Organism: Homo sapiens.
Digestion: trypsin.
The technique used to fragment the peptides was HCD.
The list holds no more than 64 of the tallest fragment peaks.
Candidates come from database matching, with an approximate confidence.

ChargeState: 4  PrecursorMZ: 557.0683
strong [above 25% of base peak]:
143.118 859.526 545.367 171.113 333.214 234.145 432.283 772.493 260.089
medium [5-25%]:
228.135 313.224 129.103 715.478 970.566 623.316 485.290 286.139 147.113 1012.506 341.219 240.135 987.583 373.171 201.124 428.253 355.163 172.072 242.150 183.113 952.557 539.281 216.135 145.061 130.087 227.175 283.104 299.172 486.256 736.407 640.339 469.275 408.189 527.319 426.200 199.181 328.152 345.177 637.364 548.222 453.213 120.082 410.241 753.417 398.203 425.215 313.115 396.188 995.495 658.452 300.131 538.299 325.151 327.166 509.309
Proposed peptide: AVGIQGNLSGDLLQSGGLLVVSK (almost certain)
Modified residues: none
Intensity explained: 78%
Source protein: Prostamide/prostaglandin F synthase (PRXL2B, Q8TBF2)
Protein positions: 131-153
Organism: Homo sapiens
Observed mass: 2224.244 Da
Assignments: 129.103 y1-18 | 130.087 y1-17 | 143.118 a2 | 145.061 int(SG) | 147.113 y1 | 171.113 b2 | 172.072 int(GN) | 183.113 int(LS-18) | 199.181 int(LL-28) | 201.124 int(LS) | 216.135 y2-18 | 227.175 int(LL) | 228.135 b3 | 234.145 y2 | 242.150 int(IQ) | 260.089 int(SGD) | 286.139 int(GDL) | 299.172 int(GIQ) | 300.131 int(QGN) | 313.224 a4 | 333.214 y3 | 341.219 b4 | 373.171 int(LSGD) | 432.283 y4 | 469.275 b5 | 485.290 y10-18^2+ | 545.367 y5 | 623.316 b7-17 | 640.339 b7 | 658.452 y6 | 715.478 y7 | 736.407 b8-17 | 772.493 y8 | 859.526 y9 | 970.566 y10-17 | 987.583 y10 | 1012.506 b11